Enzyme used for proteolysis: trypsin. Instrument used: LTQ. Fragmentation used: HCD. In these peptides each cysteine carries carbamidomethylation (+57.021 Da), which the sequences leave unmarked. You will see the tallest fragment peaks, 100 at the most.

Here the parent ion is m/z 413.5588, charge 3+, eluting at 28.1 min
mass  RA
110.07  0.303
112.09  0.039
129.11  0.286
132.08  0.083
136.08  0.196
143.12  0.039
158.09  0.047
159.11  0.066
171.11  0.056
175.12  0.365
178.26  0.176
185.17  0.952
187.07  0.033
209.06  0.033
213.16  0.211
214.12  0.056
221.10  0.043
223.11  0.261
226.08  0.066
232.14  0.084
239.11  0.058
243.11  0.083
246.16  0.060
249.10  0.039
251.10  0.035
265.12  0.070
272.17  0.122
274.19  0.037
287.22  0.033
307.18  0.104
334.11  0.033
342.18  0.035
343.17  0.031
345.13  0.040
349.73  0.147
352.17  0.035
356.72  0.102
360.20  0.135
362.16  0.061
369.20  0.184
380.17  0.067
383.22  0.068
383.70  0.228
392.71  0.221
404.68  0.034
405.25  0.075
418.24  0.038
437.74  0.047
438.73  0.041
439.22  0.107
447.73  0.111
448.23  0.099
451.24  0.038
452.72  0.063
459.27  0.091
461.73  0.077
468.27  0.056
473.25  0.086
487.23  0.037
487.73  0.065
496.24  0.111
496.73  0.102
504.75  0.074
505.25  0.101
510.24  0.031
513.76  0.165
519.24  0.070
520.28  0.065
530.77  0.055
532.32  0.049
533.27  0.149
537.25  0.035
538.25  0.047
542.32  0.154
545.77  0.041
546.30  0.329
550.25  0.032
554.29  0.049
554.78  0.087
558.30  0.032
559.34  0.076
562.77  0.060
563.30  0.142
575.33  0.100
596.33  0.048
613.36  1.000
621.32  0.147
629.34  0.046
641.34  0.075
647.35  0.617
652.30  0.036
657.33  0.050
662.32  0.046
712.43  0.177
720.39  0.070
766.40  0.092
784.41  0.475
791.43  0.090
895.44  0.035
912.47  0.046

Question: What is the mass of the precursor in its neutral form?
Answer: That works out to 1237.655 Da: (m/z − 1.00728) × 3.

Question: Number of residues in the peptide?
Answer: It has 11 residues.

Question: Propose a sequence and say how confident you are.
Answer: IVNQHTSVQGR
ID confidence: firm
Not ruled out: nothing close

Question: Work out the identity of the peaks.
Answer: 175.12: y1, 232.14: y2, 360.20: y3, 459.27: y4, 546.30: y5, 647.35: y6, 784.41: y7, 392.71: y7 2+, 912.47: y8, 513.76: y9 2+, 563.30: y10 2+, 213.16: b2, 158.09: y1-NH3, 343.17: y3-NH3, 629.34: y6-H2O, 766.40: y7-H2O, 383.70: y7-H2O 2+, 895.44: y8-NH3, 447.73: y8-H2O 2+, 448.23: y8-NH3 2+, 504.75: y9-H2O 2+, 505.25: y9-NH3 2+, 554.29: y10-H2O 2+, 554.78: y10-NH3 2+, 185.17: a2, 214.12: int. VN, 221.10: int. HT-H2O, 239.11: int. HT, 243.11: int. NQ, 342.18: int. VNQ, 380.17: int. NQH, 110.07: immonium H, 112.09: immonium R-NH3

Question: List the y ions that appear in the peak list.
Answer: y1, y2, y3, y4, y5, y6, y7, y8, y9 and y10.

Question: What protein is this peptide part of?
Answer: Uncharacterized protein (RHE_CH01015, Q2KBG1), residues 124 to 134.

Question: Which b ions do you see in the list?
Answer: b2.